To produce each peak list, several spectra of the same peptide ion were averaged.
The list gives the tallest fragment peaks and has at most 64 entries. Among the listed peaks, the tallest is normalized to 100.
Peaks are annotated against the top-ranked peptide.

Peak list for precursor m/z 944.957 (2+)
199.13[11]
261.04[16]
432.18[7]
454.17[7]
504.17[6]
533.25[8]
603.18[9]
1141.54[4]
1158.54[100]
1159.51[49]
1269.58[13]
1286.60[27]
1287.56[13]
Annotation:
| m/z | ion |
|---|---|
| 1158.54 | y11 |
| 1159.51 | y11 iso1 |
| 1286.60 | y12 |
| 261.04 | b2 |
| 1287.56 | y12 iso1 |
| 1269.58 | y12-17 |
| 603.18 | b6 |
| 533.25 | y5 |
| 432.18 | y4 |
| 504.17 | b5 |
| 1141.54 | y11-17 |
Match: MEADGVQPNEATLTSVAR - 0.90
Modified residues: none
Formula: C77H129N23O30S
Monoisotopic mass: 1887.8996 Da
Intensity explained: 93%
Cleavages seen: 6 of 17

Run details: The biological source of the sample is Zea mays. Frag. method: HCD. MS2 resolution: low (0.5 m/z tolerance).